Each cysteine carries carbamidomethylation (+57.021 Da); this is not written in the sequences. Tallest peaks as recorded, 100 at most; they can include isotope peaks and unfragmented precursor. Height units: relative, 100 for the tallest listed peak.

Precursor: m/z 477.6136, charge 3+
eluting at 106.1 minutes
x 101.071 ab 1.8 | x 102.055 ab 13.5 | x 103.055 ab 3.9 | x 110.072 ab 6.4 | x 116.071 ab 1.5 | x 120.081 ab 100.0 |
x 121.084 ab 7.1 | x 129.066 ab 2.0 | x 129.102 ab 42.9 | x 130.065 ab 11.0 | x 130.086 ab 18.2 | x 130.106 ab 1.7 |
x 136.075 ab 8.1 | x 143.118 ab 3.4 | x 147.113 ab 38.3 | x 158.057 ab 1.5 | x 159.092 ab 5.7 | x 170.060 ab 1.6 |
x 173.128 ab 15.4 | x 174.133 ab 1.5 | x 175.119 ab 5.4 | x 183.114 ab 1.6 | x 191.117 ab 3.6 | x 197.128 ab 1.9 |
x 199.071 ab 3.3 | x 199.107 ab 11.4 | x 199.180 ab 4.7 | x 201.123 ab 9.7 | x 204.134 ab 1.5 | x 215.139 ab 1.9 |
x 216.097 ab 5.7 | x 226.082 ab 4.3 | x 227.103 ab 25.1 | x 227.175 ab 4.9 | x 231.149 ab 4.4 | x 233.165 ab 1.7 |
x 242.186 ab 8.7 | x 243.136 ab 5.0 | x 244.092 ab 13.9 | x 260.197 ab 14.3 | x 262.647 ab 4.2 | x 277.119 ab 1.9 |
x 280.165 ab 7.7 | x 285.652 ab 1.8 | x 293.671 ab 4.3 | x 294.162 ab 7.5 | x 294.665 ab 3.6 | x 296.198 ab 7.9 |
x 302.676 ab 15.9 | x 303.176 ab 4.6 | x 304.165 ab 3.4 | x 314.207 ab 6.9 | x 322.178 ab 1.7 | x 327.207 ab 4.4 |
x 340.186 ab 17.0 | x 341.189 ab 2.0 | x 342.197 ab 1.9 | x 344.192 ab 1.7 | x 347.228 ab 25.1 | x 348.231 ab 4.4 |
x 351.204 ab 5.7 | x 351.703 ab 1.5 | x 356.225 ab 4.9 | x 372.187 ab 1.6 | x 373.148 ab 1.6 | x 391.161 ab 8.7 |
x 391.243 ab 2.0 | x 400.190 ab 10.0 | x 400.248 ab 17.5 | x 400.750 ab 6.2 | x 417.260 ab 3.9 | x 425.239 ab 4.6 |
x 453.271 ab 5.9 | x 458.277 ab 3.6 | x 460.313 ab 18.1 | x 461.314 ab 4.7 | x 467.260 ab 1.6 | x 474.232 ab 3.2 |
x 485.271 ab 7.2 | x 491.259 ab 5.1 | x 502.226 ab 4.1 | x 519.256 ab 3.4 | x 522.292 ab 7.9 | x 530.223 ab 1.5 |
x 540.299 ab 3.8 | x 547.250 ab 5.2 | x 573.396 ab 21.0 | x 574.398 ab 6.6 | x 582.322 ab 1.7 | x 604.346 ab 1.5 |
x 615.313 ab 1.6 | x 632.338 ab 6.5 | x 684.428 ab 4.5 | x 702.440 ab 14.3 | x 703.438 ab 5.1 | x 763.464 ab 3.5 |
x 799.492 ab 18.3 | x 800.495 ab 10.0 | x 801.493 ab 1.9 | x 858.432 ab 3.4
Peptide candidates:
1. LKNEFPELLSIK, 99%
Modifications: none
Monoisotopic mass: 1429.8181 Da
Precursor error: +0.6 ppm
Share of listed intensity explained: 76%
Cleavages seen: 10 of 11
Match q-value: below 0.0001
Measured neutral mass: 1429.819 Da
Ions assigned:
- 147.113: y1+
- 260.197: y2+
- 347.228: y3+
- 460.313: y4+
- 573.396: y5+
- 702.440: y6+
- 799.492: y7+
- 400.248: y7++
- 242.186: b2+
- 356.225: b3+
- 485.271: b4+
- 243.136: b4++
- 632.338: b5+
- 858.432: b7+
- 129.102: y1-H2O+
- 130.086: y1-NH3+
- 684.428: y6-H2O+
- 391.243: y7-H2O++
- 467.260: b4-H2O+
- 615.313: b5-NH3+
- 604.346: a5+
- 173.128: int(LS-CO)
- 183.114: int(LS-H2O)
- 199.107: int(PE-CO)
- 199.180: int(LL-CO)
- 201.123: int(LS)
- 216.097: int(NE-CO)
- 226.082: int(NE-H2O)
- 227.103: int(PE)
- 227.175: int(LL)
- 244.092: int(NE)
- 277.119: int(EF)
- 296.198: int(LLS-H2O)
- 314.207: int(LLS)
- 322.178: int(PEL-H2O)
- 340.186: int(PEL)
- 372.187: int(KNE)
- 373.148: int(NEF-H2O)
- 391.161: int(NEF)
- 453.271: int(PELL)
- 519.256: int(KNEF)
- 540.299: int(PELLS)
- 102.055: immonium E
- 120.081: immonium F
- 121.084: immonium F 13C
- 130.106: y1-H2O+ 13C
- 174.133: int(LS-CO) 13C
- 341.189: int(PEL) 13C
- 348.231: y3+ 13C
- 400.750: y7++ 13C
- 461.314: y4+ 13C
- 574.398: y5+ 13C
- 703.438: y6+ 13C
- 800.495: y7+ 13C
- 801.493: y7+ 13C2

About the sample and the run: Sample source (organism): Glycine max. The sample: material: leaf; setting: growth chamber, vermiculite; time: 28 days after planting. Proteolysis: trypsin. Mass spectrometer: Q Exactive HF.